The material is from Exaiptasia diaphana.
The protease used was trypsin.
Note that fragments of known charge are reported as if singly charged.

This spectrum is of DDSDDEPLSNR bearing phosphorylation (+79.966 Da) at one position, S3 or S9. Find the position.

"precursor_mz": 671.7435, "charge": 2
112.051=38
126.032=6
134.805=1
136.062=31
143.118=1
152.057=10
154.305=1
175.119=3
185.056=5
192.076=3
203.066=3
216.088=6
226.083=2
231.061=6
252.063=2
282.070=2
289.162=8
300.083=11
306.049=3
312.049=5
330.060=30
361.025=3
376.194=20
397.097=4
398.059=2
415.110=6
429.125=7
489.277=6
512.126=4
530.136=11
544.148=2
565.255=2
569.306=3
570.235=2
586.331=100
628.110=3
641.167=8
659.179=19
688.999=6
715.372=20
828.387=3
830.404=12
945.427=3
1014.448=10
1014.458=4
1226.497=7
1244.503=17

Assigned site S3: DDS(ph)DDEPLSNR. The observation of y3 at 376.194, y5 at 586.331 and y6 at 715.372 is consistent with S3 and inconsistent with S9.

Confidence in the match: 99%
Marked peaks: y1 at 175.12 | a2 at 203.07 | b2 at 231.06 | y2 at 289.16 | b3-H3PO4 at 300.08 | y3 at 376.19 | b3 at 398.06 | b4-H3PO4 at 415.11 | y4 at 489.28 | b5-H3PO4 at 530.14 | y5-NH3 at 569.31 | y5 at 586.33 | b5 at 628.11 | b6-H3PO4 at 659.18 | y6 at 715.37 | y7 at 830.40 | y8 at 945.43 | y9-H3PO4 at 1014.45